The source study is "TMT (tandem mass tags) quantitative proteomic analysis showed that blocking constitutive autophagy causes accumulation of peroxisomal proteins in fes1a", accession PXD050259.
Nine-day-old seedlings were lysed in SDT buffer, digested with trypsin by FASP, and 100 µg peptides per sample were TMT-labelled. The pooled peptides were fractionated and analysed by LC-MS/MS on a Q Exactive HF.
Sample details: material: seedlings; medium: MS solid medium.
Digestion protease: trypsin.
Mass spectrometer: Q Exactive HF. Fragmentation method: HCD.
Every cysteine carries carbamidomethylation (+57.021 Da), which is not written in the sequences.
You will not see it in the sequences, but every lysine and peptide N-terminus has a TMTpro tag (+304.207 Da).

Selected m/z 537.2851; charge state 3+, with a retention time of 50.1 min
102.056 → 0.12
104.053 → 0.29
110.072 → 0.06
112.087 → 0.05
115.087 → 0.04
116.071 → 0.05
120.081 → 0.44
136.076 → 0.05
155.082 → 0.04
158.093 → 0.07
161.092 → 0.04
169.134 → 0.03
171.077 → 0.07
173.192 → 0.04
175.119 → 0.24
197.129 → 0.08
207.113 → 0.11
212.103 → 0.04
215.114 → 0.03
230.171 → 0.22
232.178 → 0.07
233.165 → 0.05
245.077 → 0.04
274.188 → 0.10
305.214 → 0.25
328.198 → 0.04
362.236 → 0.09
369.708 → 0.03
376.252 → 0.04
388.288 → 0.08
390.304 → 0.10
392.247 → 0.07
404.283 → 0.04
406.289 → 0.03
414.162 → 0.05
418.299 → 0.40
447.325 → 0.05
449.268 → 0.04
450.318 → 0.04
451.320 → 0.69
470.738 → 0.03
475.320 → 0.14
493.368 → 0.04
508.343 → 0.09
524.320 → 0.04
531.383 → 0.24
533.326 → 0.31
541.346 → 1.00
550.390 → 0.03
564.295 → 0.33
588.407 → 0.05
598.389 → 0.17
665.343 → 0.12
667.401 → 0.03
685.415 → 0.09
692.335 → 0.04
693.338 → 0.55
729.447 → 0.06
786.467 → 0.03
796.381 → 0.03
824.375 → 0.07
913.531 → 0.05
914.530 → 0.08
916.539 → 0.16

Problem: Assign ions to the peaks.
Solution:
451.320	y1 +K
598.389	y2 +F
685.415	y3 +S
786.467	y4 +T
392.247	b1 +S
449.268	b2 +G
564.295	b3 +D
693.338	b4 +E
824.375	b5 +M
665.343	a4
796.381	a5
102.056	Imm-E
104.053	Imm-M
120.081	Imm-F
305.214	tag ion

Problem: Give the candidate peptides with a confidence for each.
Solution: SGDEMTSFK
P(correct): 99%

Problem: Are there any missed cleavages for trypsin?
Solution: None were missed.

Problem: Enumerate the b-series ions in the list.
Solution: b1, b2, b3, b4 and b5.

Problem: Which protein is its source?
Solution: Heat shock protein 90-1 (HSP90-1, P27323), residues 442 to 450 (shared; other genes: 3).